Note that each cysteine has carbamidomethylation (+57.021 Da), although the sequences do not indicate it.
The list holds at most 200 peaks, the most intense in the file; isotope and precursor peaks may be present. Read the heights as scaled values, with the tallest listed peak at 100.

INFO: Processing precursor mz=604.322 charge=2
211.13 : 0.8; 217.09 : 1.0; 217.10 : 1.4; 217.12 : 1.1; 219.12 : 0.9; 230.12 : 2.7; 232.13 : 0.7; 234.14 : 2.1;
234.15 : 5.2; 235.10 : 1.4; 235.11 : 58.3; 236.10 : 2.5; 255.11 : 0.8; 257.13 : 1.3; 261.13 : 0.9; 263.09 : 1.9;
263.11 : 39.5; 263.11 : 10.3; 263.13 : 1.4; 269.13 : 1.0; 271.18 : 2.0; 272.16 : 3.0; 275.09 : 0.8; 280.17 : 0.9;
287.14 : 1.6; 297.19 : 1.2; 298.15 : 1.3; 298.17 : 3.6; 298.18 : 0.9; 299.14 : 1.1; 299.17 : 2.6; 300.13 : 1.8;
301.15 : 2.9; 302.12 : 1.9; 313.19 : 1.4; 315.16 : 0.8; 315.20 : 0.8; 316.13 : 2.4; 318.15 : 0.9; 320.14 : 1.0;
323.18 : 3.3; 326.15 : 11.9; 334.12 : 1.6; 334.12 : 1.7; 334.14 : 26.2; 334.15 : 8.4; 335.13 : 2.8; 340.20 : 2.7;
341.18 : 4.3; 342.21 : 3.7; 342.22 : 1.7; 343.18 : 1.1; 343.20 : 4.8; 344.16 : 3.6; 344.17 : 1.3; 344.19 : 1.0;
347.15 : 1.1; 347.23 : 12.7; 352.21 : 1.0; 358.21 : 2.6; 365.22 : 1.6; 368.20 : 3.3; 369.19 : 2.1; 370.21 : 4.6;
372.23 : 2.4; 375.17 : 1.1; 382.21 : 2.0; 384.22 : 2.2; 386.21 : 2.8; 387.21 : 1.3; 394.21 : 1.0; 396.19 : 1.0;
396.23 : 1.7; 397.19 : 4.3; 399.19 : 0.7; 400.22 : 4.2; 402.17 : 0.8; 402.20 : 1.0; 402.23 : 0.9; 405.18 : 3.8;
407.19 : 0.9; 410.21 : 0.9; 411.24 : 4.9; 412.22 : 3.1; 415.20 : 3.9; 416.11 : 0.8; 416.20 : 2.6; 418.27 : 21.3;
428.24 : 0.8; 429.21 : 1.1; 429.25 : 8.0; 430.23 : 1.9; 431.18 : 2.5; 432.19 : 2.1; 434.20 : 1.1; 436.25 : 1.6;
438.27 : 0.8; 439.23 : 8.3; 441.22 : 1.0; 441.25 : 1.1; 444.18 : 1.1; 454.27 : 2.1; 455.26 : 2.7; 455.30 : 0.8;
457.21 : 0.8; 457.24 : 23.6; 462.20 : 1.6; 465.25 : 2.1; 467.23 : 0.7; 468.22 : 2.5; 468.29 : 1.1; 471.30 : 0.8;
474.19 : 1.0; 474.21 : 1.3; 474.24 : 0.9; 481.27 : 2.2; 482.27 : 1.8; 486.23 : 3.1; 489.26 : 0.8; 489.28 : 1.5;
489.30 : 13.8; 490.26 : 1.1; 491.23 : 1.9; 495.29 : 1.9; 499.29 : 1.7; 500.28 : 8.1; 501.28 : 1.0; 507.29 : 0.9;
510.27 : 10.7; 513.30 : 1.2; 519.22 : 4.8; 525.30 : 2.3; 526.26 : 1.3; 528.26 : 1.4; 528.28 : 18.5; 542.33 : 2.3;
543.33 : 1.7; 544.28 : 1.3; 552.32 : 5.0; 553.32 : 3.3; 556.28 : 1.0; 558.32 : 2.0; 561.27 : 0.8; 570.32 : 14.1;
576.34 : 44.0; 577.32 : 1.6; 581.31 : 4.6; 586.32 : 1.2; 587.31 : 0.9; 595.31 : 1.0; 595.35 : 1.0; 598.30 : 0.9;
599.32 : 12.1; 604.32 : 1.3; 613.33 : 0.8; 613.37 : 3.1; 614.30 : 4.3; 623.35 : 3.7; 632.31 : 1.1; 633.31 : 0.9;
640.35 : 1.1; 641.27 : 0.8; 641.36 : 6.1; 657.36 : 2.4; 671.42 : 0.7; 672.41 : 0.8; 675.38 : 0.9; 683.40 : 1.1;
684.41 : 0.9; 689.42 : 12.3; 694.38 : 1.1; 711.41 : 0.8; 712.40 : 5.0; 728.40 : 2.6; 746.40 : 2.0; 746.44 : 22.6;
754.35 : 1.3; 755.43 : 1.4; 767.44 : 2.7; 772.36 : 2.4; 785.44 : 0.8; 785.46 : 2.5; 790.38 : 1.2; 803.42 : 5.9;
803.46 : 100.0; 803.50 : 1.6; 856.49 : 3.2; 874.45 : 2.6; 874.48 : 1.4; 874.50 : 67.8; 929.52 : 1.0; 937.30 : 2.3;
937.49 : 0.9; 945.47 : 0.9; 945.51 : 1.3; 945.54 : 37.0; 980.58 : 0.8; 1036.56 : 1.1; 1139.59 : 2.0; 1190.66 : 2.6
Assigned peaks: y9 (803.46), y10 (874.50), a2 (235.11), y6 (576.34), b2 (263.11), y11 (945.54), b3 (334.14), y8 (746.44), y4 (418.27), y5 (489.30), y3 (347.23), y7 (689.42), int ISAA (343.20), b6 (519.22), b4 (405.18), y10-H2O (856.49), int AGGI (299.17), y9-H2O (785.46), b9-H2O (772.36), b3-H2O (316.13), y6-H2O (558.32), a6 (491.23), b5 (462.20), b9 (790.38), y2-NH3 (217.12), b5-H2O (444.18), b7 (632.31), y9++ (402.23), y5-H2O (471.30)
Top candidate: DFAAGGISAAISK
Certainty: 0.99
Modified residues: none
Explained intensity: 54%
Backbone bonds with an ion: 9 of 12
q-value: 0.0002
Order not shown by the fragments: D1-F2, I11-K13

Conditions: The peptides come from proteins digested with trypsin. Spectra were acquired on timsTOF Pro.